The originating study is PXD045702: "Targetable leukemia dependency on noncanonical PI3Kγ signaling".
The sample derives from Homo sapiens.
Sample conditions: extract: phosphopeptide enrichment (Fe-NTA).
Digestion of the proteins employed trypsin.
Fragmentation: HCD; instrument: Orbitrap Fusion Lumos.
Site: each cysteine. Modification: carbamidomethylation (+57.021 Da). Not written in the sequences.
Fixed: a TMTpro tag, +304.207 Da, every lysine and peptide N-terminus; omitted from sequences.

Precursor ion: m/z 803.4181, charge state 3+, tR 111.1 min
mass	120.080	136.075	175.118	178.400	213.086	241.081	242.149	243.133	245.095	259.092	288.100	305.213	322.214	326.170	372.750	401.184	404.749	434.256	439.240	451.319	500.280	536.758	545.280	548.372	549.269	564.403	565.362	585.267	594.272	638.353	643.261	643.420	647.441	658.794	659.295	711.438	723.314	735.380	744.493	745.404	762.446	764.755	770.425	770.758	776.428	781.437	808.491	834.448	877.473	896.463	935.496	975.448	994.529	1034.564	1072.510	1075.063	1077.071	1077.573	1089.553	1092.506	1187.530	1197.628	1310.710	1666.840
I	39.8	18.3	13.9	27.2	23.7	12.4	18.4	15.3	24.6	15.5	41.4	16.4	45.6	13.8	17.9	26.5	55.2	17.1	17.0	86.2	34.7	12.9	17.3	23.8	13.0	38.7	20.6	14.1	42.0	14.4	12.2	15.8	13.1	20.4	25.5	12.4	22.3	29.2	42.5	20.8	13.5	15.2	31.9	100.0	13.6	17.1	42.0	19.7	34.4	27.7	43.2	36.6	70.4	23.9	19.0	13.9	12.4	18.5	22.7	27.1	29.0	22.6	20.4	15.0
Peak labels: 120.080 -> immonium F | 305.213 -> tag ion | 326.170 -> int. IDP | 451.319 -> y1 | 565.362 -> y2 | 762.446 -> b4-H3PO4 | 770.758 -> p-H3PO4(3+) | 781.437 -> y4 | 877.473 -> b5-H3PO4 | 896.463 -> y5 | 975.448 -> b5 | 1072.510 -> b6 | 1089.553 -> b7-H3PO4 | 1187.530 -> b7
Potential peptides:
- QFS[Phospho]IDPDLLVDSENK [strong]
Mods: phosphorylation on S3
Theoretical neutral mass: 2407.2169 Da
Intensity explained: 28%
Protein match: Isoform 2 of Heat shock factor protein 2 (HSF2, Q03933-2)
Protein positions: 382-396
Neutral mass: 2407.232 Da
Residues the ladder does not order: Q1-D5, L8-V10, S12-E13
Likely interfering peptide: RLS[Phospho]PGSDIYVTVSSMALAR, charge 3, m/z 803.08; its peaks: 175.118 -> y1 | 735.380 -> y7 | 834.448 -> y8 | 935.496 -> y9 | 1034.564 -> y10 | 1197.628 -> y11 | 1310.710 -> y12 | 1666.840 -> y16